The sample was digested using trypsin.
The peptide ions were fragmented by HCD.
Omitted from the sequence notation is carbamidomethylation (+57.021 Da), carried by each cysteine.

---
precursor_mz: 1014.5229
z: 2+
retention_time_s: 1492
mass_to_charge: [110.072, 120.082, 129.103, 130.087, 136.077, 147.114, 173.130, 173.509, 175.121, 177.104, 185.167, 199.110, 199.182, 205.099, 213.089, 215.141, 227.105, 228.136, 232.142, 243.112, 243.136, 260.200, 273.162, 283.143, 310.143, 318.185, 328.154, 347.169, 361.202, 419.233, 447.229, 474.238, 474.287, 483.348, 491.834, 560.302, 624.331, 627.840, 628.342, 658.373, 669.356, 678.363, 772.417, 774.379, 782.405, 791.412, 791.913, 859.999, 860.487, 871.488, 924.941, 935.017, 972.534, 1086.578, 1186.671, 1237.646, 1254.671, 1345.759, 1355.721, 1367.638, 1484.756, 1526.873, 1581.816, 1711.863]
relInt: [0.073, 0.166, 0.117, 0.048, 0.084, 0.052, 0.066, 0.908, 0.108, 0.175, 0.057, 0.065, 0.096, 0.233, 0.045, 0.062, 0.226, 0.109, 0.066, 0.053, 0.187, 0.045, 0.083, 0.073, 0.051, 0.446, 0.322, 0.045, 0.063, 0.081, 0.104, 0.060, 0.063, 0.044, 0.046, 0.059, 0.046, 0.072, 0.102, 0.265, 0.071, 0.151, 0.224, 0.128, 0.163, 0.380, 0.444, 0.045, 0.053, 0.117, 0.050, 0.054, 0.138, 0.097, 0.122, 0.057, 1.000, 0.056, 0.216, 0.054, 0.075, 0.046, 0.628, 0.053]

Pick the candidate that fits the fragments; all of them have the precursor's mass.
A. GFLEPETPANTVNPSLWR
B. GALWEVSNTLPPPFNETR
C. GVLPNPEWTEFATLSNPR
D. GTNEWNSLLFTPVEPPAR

Candidate A.

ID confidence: 99%
Fragment assignments:
m/z 120.08: immonium F
m/z 175.12: y(1)
m/z 177.10: a(2)
m/z 199.11: int. TP
m/z 205.10: b(2)
m/z 215.14: int. LE-CO
m/z 227.11: int. EP
m/z 243.14: int. LE
m/z 283.14: int. PAN
m/z 310.14: int. PET-H2O
m/z 318.19: b(3)
m/z 328.15: int. PET
m/z 361.20: y(2)
m/z 419.23: a(4)
m/z 447.23: b(4)
m/z 474.29: y(3)
m/z 627.84: y(11)(2+)
m/z 628.34: y(11)(2+) M+1
m/z 658.37: y(5)
m/z 669.36: y(12)-H2O(2+)
m/z 678.36: y(12)(2+)
m/z 772.42: y(6)
m/z 774.38: b(7)
m/z 782.41: y(14)-H2O(2+)
m/z 791.41: y(14)(2+)
m/z 791.91: y(14)(2+) M+1
m/z 871.49: y(7)
m/z 972.53: y(8)
m/z 1086.58: y(9)
m/z 1237.65: y(11)-NH3
m/z 1254.67: y(11)
m/z 1355.72: y(12)
m/z 1484.76: y(13)
m/z 1581.82: y(14)